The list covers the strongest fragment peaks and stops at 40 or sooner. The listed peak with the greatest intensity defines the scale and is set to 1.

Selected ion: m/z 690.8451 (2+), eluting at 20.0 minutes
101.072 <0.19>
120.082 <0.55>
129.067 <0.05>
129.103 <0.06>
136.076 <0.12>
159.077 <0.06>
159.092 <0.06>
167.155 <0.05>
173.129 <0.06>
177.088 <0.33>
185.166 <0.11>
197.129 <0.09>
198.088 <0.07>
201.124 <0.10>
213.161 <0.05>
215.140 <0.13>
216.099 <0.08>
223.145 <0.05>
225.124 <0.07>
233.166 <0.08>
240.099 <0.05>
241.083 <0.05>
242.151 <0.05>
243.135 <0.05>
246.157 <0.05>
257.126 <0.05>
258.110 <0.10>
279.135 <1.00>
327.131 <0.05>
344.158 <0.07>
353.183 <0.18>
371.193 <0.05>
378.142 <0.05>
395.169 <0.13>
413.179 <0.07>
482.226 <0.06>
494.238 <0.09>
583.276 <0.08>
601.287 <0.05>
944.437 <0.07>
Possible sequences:
1. ELQETSQQFLSA: likely, 80%
Precursor neutral mass: 1379.676 Da
Fragment matches: [(101.07, "imm(Q)"), (120.08, "imm(F)"), (159.08, "y2-H2O"), (177.09, "y2"), (215.14, "a2"), (225.12, "b2-H2O"), (243.14, "b2"), (344.16, "int(SQQ)"), (353.18, "b3-H2O"), (371.19, "b3"), (482.23, "b4-H2O"), (583.28, "b5-H2O"), (601.29, "b5"), (944.44, "b8")]

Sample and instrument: The origin of the sample is Dolichospermum flos-aquae 04-10. Conditions of this sample: material: purified gas vesicles; treatment: cross-linker DSSO. The proteins were cleaved with trypsin. Tandem mass spectra were obtained on Q Exactive HF by means of HCD fragmentation.